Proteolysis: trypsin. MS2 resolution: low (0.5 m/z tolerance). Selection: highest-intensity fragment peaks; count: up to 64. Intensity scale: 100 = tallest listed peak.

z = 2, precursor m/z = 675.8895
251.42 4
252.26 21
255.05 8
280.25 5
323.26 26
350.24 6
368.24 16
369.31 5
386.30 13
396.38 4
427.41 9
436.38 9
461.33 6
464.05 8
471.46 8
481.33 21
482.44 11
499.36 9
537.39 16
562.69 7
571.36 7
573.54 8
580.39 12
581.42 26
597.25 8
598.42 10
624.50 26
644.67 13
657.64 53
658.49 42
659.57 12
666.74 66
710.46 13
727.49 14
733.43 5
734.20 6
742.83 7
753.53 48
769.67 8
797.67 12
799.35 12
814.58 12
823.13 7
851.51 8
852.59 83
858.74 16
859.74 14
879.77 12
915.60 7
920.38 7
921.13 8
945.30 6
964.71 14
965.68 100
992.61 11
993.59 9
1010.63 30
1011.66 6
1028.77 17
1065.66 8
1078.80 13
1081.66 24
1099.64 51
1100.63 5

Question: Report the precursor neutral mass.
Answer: Applying (m/z − 1.00728) × 2 yields 1349.764 Da.

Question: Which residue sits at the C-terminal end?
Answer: Lysine, symbol K.

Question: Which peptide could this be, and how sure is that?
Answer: GNTIIVESTIAPK[Label:13C(6)15N(2)], probability 0.99

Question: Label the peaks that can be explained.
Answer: 965.68 [y9] | 852.59 [y8] | 666.74 [precursor-H2O(2+)] | 1099.64 [b11] | 753.53 [y7] | 1010.63 [b10-H2O] | 323.26 [y3] | 624.50 [y6] | 581.42 [b6-NH3] | 1081.66 [b11-H2O] | 481.33 [b5-H2O] | 252.26 [y2] | 1028.77 [b10] | 537.39 [y5] | 368.24 [b4-H2O] | 727.49 [b7] | 710.46 [b7-NH3] | 1078.80 [y10] | 386.30 [b4] | 580.39 [b6-H2O] | 814.58 [b8] | 598.42 [b6] | 499.36 [b5] | 436.38 [y4] | 471.46 [a5] | 915.60 [b9] | 1100.63 [b11+i]

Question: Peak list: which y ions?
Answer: y2, y3, y4, y5, y6, y7, y8, y9 and y10.

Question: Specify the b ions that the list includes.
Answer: b4, b5, b6, b7, b8, b9, b10 and b11.

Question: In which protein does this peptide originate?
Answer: Capsular polysaccharide biosynthesis protein CapO (capO, A0A0H3K6C8), residues 111 to 123.

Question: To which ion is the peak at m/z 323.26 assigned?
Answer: What appears at m/z 323.26 is y3, namely the last 3 residues (APK), charge 1+.